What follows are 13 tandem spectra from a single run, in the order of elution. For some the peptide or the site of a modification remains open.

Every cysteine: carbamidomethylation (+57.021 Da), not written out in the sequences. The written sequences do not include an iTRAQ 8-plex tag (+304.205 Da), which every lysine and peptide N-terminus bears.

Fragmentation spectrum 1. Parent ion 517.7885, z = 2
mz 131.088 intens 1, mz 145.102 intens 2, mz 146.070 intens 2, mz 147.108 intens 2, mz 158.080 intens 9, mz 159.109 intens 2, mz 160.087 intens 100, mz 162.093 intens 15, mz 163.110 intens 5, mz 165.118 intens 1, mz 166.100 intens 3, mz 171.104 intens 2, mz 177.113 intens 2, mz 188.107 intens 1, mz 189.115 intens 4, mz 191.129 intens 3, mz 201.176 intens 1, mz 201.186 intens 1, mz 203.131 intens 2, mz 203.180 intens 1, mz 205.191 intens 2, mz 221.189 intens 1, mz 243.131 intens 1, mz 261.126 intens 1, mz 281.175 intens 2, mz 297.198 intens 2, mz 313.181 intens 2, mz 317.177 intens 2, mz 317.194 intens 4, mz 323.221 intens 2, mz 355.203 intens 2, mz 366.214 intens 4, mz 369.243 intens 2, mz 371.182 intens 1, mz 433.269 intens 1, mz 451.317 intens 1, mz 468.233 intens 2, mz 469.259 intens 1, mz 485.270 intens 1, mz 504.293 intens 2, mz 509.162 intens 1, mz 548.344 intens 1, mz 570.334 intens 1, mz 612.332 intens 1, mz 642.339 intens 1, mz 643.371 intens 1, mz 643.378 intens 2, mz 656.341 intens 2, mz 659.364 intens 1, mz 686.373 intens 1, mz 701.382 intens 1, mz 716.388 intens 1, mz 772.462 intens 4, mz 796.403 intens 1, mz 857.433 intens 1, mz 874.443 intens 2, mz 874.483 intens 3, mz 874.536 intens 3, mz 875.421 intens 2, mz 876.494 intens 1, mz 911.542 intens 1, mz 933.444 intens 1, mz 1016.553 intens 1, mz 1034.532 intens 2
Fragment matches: none
Best hit: unidentified

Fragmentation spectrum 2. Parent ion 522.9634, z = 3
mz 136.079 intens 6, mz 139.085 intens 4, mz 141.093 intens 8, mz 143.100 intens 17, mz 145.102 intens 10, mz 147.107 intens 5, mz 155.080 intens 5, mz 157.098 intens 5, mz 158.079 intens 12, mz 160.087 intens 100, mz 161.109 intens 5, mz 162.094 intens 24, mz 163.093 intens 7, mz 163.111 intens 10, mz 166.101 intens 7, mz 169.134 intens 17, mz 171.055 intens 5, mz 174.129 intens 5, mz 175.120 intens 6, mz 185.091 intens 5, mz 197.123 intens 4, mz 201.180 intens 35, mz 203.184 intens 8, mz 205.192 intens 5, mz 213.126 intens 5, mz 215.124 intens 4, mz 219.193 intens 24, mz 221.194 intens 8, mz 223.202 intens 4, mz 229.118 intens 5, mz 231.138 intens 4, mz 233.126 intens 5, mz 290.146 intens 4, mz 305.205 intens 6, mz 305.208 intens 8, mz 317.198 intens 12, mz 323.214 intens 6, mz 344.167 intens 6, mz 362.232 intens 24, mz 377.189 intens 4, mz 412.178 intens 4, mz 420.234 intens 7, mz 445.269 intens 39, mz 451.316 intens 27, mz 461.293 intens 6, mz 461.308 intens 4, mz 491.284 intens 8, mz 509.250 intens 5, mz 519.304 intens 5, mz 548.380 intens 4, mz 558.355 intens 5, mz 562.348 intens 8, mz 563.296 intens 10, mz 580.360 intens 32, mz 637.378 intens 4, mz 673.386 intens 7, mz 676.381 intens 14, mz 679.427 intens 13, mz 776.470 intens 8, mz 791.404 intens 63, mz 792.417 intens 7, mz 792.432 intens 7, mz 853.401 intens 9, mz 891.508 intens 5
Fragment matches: 451.316 [y1], 563.296 [b2], 791.404 [b4]
Best hit: EEDIEVPK (confidence 50%) or something else (confidence 50%)

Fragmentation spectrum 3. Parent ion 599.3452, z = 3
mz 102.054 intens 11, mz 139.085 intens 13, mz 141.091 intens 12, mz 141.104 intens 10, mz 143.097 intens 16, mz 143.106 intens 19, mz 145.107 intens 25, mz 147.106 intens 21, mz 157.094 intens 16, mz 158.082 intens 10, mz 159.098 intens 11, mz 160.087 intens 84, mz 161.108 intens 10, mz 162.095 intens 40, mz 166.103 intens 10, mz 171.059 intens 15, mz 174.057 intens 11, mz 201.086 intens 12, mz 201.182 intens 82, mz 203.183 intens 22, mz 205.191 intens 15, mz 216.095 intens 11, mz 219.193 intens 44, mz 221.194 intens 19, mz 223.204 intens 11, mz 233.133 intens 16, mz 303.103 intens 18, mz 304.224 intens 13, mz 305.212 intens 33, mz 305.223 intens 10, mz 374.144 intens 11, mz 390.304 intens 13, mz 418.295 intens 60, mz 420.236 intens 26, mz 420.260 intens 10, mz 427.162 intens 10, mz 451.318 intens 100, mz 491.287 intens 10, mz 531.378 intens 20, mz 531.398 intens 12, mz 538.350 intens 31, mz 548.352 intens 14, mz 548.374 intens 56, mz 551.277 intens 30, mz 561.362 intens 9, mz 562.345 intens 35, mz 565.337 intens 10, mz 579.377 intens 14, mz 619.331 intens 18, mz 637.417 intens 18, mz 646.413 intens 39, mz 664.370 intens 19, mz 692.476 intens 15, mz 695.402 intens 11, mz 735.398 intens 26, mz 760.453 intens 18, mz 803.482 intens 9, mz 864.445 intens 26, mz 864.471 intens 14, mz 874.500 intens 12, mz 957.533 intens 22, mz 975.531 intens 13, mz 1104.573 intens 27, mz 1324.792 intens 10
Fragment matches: 451.318 [y1], 579.377 [y2], 418.295 [b1], 531.378 [b2], 646.413 [b3], 760.453 [b5], 874.500 [b6], 975.531 [b7], 1104.573 [b8], 561.362 [y2-H2O], 562.345 [y2-NH3], 803.482 [y4-H2O], 957.533 [b7-H2O], 390.304 [a1], 102.054 [immonium E], 305.212 [whole tag]
Best hit: LLDGGNTEIQK (confidence 98%)
Error: -9.1 ppm | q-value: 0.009 | Species: Mus musculus

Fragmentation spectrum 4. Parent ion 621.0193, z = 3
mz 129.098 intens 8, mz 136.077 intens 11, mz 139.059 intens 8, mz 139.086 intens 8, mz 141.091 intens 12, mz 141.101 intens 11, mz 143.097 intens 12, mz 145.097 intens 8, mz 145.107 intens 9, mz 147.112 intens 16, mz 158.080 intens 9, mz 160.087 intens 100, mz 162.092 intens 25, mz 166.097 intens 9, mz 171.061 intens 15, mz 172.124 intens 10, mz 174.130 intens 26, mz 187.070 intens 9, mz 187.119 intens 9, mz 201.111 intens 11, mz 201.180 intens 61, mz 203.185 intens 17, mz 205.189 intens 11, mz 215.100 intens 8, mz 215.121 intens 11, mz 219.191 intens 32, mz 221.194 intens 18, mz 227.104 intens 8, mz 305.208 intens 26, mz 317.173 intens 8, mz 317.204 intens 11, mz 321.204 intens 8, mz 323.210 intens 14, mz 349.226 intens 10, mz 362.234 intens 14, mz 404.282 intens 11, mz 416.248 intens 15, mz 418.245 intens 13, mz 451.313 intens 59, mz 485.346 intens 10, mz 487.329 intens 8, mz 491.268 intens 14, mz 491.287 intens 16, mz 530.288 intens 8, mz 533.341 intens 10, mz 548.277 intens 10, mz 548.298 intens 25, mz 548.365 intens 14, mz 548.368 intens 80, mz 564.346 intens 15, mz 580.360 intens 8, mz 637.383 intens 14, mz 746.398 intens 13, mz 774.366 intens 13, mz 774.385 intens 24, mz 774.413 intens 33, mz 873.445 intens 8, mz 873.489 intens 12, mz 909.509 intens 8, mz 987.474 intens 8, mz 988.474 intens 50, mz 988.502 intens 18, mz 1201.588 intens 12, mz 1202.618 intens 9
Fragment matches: none
Best hit: no reliable match

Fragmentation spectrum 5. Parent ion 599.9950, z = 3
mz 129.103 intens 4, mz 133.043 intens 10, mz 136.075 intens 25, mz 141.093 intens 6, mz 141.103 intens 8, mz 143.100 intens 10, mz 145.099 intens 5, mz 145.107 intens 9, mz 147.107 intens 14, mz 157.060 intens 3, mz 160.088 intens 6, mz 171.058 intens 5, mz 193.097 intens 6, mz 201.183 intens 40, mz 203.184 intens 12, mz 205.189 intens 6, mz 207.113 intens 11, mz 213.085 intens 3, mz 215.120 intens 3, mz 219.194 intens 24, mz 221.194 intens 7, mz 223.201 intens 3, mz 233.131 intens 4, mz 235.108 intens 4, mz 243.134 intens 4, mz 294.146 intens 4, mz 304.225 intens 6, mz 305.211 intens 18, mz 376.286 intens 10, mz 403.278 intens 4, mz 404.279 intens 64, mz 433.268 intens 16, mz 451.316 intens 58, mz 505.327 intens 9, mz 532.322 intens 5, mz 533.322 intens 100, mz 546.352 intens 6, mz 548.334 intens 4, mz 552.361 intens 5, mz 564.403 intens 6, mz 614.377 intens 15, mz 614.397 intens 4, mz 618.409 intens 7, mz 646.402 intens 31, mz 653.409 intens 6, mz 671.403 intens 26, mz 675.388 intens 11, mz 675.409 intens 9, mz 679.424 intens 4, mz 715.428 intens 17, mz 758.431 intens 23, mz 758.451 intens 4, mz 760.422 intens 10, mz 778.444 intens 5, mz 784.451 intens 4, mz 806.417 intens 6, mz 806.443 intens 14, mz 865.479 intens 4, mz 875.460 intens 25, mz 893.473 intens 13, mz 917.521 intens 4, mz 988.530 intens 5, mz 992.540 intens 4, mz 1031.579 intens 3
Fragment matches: 451.316 [y1], 614.377 [y2], 671.403 [y3], 758.431 [y4], 992.540 [y6], 404.279 [b1], 533.322 [b2], 646.402 [b3], 806.443 [b4], 893.473 [b5], 875.460 [b5-H2O], 376.286 [a1], 505.327 [a2], 618.409 [a3], 778.444 [a4], 207.113 [internal SF-CO], 235.108 [internal SF], 243.134 [internal EL], 133.043 [immonium C(cam)], 136.075 [immonium Y], 305.211 [whole tag]
Best hit: VELCSFSGYK (confidence 99%)
Error: +2.2 ppm | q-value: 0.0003 | Species: Mus musculus

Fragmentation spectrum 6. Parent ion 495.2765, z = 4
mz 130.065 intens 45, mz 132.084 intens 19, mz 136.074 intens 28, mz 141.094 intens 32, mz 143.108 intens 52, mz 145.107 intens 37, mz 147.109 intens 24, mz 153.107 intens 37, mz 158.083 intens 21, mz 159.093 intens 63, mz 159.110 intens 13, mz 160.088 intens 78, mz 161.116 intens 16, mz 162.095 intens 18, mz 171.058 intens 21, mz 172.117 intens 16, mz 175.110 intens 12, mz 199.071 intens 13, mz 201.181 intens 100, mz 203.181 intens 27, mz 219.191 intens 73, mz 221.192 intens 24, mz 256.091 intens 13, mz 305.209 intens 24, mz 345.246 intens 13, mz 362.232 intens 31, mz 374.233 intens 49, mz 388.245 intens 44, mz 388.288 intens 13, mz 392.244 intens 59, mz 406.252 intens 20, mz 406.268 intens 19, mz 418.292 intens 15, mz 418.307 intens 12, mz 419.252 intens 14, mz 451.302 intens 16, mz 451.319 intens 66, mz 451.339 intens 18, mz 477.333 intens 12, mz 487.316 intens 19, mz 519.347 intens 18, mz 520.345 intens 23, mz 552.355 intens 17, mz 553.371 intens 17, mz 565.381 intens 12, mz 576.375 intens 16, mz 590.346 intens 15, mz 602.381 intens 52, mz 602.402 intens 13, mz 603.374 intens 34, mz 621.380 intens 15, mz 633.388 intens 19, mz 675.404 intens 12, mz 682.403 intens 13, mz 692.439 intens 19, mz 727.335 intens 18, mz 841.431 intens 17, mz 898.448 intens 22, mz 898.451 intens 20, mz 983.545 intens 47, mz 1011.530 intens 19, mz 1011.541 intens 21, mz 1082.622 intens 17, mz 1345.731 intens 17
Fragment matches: none
Best hit: no reliable match

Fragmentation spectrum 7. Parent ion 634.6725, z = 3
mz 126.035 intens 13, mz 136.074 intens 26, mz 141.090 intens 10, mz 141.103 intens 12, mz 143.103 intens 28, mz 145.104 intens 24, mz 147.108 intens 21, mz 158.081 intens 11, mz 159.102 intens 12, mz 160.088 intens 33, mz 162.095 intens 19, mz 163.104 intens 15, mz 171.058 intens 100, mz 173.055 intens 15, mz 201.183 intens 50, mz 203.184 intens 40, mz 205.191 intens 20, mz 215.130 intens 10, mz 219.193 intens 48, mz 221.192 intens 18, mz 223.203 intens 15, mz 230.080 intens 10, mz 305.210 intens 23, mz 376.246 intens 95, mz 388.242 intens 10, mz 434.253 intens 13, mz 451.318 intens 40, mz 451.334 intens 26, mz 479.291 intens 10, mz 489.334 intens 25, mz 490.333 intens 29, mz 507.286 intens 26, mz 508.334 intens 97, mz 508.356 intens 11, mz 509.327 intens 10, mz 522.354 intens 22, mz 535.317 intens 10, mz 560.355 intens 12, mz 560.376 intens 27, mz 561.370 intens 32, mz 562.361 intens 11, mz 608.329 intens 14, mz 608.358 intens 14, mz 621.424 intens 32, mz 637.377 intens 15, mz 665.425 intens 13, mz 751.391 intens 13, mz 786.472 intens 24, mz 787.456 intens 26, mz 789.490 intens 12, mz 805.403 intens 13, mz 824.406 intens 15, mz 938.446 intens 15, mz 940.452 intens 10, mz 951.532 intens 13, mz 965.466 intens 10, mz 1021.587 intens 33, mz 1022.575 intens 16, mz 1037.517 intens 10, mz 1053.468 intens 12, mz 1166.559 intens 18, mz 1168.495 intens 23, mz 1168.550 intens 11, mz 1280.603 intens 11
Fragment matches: none
Best hit: not identified

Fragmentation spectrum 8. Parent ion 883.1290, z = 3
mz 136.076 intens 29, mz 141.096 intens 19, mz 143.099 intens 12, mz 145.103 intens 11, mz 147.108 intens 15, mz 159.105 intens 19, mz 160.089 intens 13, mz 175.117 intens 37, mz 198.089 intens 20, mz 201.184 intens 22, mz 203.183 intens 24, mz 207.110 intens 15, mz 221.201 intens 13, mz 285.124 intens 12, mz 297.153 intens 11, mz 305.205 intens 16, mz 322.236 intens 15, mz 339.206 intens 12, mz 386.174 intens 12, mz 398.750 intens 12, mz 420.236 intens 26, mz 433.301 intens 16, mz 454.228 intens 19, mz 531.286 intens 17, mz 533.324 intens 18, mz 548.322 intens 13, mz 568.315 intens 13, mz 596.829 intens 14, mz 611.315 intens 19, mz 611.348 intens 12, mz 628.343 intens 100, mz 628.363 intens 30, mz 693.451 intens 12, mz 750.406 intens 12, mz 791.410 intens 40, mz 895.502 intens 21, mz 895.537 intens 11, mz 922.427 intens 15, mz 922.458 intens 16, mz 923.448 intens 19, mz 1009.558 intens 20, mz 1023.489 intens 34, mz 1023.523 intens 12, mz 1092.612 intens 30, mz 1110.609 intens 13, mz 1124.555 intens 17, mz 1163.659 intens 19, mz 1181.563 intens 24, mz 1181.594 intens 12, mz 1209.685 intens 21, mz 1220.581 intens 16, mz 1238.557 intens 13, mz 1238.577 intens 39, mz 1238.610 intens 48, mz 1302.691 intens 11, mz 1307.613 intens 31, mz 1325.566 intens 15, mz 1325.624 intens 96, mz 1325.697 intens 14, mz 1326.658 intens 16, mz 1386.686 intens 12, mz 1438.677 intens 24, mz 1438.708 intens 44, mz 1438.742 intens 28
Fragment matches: none
Best hit: no reliable match

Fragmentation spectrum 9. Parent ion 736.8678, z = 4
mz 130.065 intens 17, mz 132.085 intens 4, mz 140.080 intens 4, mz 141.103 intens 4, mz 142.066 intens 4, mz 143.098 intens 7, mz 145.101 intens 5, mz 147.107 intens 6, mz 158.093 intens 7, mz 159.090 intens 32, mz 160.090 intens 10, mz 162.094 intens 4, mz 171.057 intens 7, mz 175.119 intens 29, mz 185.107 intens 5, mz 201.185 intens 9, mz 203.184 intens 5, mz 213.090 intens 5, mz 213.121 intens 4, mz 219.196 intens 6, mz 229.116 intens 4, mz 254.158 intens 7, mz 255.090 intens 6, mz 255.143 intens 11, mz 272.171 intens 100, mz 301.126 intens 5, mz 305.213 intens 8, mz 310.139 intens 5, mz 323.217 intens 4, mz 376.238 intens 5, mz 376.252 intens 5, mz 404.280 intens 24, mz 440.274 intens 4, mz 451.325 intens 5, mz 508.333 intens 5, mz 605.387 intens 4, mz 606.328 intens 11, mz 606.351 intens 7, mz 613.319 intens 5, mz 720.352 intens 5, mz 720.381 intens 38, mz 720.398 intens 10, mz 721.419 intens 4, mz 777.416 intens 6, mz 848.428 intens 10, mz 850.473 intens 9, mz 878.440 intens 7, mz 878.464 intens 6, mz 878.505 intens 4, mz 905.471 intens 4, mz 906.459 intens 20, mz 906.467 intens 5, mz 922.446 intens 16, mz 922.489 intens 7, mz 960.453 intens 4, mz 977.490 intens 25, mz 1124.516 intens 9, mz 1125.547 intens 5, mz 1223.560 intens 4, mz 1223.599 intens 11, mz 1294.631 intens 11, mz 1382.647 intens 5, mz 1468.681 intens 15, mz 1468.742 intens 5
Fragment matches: none
Best hit: no reliable match

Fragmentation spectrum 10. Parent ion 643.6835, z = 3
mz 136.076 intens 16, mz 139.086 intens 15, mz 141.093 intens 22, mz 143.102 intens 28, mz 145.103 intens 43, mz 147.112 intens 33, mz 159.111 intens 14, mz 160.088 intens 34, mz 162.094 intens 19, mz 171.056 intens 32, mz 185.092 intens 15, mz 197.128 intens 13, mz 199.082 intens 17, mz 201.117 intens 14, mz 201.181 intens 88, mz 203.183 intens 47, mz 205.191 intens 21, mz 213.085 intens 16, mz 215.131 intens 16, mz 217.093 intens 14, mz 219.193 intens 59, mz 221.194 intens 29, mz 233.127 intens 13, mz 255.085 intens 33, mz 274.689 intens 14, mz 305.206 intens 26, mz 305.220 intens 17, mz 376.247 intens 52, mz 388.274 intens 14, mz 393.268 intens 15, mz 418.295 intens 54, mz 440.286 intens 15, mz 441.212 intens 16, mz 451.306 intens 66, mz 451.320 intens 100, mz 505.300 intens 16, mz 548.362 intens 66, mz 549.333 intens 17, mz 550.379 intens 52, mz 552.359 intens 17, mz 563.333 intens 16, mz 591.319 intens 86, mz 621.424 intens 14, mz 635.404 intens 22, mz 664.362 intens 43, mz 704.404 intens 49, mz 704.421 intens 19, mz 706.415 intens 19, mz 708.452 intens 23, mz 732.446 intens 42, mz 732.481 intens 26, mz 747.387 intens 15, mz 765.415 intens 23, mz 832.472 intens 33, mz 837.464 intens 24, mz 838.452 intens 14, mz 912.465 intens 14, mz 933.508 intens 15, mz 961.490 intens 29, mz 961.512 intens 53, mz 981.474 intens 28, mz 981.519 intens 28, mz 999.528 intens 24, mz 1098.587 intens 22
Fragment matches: none
Best hit: no reliable match

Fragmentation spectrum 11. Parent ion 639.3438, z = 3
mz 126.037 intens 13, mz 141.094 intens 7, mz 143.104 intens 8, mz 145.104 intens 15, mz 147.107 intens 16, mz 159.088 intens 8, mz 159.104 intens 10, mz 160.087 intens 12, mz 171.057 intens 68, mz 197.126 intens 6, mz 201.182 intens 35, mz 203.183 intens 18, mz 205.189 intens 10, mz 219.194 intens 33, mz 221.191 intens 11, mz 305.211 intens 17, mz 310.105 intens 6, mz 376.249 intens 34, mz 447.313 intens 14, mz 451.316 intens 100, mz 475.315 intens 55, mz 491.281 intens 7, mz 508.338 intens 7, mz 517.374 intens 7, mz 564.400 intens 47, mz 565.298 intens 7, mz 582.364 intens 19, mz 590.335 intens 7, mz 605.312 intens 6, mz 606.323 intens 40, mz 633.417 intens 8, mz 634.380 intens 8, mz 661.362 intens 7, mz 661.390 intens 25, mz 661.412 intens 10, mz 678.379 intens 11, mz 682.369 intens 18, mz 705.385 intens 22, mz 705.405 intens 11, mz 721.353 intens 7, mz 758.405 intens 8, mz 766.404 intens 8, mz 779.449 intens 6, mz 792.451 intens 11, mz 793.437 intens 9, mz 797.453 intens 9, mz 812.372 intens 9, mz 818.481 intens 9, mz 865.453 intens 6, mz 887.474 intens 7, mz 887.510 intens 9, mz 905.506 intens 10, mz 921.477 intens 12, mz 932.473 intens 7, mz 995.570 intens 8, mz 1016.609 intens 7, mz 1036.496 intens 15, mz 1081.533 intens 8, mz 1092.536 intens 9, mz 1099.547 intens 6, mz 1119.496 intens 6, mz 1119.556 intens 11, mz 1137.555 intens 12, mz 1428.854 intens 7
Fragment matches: 451.316 [y1], 582.364 [y2], 995.570 [y5], 606.323 [y7²⁺], 376.249 [b1], 705.405 [b4], 792.451 [b5], 921.477 [b6], 305.211 [whole tag]
Best hit: ALDTSEQERMK (confidence 65%) or something else (confidence 35%)

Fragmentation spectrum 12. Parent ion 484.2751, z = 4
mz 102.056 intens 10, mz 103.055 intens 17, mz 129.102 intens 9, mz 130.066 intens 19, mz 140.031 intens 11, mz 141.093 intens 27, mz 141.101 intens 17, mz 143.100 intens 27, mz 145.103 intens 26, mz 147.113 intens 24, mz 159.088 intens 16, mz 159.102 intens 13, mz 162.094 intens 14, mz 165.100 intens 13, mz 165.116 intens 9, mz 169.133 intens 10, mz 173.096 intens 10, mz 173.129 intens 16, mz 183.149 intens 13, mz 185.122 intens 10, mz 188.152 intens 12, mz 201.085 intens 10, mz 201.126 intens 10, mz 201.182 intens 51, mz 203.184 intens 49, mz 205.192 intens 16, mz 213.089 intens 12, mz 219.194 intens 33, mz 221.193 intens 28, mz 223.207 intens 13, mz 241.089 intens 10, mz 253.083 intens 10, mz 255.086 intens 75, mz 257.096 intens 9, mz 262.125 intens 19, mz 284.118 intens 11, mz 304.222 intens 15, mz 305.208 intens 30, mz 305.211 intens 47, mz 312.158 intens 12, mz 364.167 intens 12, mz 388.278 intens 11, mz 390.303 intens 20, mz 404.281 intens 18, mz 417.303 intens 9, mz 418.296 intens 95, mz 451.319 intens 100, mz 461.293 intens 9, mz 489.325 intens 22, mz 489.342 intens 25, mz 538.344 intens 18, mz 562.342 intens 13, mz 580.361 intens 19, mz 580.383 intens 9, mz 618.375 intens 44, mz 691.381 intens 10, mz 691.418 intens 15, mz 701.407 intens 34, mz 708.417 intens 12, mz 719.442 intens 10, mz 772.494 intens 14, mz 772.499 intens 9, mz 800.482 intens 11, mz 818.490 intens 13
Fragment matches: 451.319 [y1], 580.361 [y2], 708.417 [y3], 418.296 [b1], 618.375 [b3], 818.490 [b5], 562.342 [y2-H2O], 701.407 [b4-H2O], 800.482 [b5-H2O], 390.303 [a1], 102.056 [immonium E], 305.211 [whole tag]
Best hit: LAETVFNFQEK (confidence 99%)
Error: -3.0 ppm | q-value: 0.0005 | Species: Mus musculus

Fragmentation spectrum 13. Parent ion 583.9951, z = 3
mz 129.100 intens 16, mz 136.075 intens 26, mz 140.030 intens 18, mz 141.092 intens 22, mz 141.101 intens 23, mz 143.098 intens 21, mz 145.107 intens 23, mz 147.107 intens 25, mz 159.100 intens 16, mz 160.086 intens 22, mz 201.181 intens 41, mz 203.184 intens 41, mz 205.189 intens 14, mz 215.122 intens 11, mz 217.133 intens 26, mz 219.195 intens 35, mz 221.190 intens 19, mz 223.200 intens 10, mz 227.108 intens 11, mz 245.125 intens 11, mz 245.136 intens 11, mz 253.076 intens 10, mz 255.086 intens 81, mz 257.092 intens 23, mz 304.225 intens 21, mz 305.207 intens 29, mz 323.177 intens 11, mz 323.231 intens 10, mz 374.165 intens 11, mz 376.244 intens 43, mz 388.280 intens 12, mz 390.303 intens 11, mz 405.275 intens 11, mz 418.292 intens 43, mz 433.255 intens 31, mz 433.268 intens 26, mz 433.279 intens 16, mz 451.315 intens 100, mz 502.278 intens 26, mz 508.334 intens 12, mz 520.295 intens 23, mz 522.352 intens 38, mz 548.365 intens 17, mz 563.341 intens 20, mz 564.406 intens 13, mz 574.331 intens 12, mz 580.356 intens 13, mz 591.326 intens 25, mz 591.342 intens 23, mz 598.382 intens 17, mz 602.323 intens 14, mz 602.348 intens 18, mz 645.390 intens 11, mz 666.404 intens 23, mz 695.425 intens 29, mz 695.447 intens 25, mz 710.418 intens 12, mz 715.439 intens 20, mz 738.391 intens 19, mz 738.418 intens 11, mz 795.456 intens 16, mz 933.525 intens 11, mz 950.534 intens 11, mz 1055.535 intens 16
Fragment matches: 451.315 [y1], 564.406 [y2], 695.447 [y3], 666.404 [b3], 795.456 [b4], 1055.535 [b6]
Best hit: TFLEMEMLK (confidence 60%) or something else (confidence 40%)

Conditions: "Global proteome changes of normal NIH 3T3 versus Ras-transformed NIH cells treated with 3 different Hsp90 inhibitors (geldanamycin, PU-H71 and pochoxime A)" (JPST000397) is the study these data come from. Material from Mus musculus was analysed. The proteins had been digested by trypsin. What were the spectra measured on? TripleTOF 5600.